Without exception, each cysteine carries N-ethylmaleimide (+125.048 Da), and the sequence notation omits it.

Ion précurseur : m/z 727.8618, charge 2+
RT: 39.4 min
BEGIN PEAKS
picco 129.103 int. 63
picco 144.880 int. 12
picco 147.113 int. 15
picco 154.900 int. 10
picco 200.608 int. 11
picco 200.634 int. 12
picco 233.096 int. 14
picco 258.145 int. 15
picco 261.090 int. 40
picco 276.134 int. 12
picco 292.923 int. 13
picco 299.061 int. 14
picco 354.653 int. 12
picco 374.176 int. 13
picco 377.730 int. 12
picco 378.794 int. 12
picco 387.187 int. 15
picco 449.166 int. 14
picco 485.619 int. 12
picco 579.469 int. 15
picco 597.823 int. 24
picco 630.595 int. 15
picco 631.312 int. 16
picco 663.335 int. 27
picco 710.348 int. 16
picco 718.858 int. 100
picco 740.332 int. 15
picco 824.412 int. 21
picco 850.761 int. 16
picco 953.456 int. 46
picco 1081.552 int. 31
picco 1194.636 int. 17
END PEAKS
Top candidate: EMIKEYEKQEK
Conf.: 99%
Modified residues: none | Calculated mass: 1453.7123 Da | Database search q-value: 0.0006
Fragment assignments:
| m/z | ion |
|---|---|
| 718.86 | precursor-H2O^2+ |
| 129.10 | y1-H2O |
| 953.46 | y7 |
| 261.09 | b2 |
| 1081.55 | y8 |
| 663.34 | y10^2+ |
| 597.82 | y9^2+ |
| 824.41 | y6 |
| 1194.64 | y9 |
| 631.31 | b5 |
| 258.15 | y2-H2O |
| 147.11 | y1 |
| 387.19 | y3-NH3 |
| 233.10 | a2 |
| 374.18 | b3 |

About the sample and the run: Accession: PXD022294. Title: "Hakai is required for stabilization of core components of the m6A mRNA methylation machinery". The sample was sourced from Drosophila melanogaster. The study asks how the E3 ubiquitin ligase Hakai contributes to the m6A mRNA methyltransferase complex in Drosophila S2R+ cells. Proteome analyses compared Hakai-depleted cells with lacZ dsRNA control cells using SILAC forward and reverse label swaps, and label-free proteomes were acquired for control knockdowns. Conditions of this sample: strain: S2R+; material: cells; genotype: control knockdown (lacZ dsRNA). Enzymatic digestion was performed using trypsin. Run on Q Exactive Plus, fragmented with HCD.